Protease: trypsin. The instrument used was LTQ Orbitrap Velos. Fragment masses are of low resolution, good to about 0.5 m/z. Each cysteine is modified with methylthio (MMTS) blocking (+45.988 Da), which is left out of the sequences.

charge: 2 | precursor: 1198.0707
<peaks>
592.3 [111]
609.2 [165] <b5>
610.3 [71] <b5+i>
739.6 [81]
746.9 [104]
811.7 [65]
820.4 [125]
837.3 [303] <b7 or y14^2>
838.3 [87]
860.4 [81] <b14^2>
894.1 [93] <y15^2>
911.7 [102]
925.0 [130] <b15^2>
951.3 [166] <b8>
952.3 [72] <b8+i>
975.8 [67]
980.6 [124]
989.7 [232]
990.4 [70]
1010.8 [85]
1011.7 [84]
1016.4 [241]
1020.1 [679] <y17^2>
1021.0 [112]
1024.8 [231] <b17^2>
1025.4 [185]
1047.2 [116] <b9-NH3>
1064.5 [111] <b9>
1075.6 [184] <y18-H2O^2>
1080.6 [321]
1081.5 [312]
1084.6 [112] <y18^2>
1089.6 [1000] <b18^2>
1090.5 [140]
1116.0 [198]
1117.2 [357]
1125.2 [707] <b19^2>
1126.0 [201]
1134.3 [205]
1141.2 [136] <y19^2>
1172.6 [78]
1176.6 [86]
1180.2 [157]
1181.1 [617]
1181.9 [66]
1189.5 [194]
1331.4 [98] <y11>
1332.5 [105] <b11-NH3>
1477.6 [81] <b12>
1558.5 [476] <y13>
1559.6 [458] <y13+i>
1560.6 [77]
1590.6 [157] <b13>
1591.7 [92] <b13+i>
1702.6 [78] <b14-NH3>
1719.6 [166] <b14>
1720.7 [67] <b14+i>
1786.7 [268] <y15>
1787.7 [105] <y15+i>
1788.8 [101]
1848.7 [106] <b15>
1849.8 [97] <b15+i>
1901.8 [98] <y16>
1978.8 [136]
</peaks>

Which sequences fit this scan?
NLEHDLDNIREQIEEEAEAK (high, 99%)